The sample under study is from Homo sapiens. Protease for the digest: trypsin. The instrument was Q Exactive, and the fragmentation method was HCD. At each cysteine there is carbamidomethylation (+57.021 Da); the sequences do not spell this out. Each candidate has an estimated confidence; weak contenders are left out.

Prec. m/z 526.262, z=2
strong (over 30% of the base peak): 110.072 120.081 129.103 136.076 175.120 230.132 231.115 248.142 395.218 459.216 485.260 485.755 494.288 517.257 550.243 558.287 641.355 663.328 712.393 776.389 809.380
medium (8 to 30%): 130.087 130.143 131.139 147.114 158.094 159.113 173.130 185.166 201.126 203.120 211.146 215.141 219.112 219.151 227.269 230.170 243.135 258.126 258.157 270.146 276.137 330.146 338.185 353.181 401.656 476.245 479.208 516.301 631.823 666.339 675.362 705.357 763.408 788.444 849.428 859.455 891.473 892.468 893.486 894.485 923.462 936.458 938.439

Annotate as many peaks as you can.
y1 at 175.120 | y3 at 459.216 | y4 at 558.287 | y5 at 705.357 | y5++ at 353.181 | y6 at 776.389 | y7 at 923.462 | b2 at 276.137 | y1-NH3 at 158.094 | y2-CH4SO at 258.157 | y3-CH4SO at 395.218 | y4-CH4SO at 494.288 | y5-CH4SO at 641.355 | y6-CH4SO at 712.393 | b2-H2O at 258.126 | b3-NH3 at 330.146 | a2 at 248.142 | parent-H2O++ at 517.257 | immonium H at 110.072 | immonium F at 120.081

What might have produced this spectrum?
1) QFAFVHM(ox)R, 0.99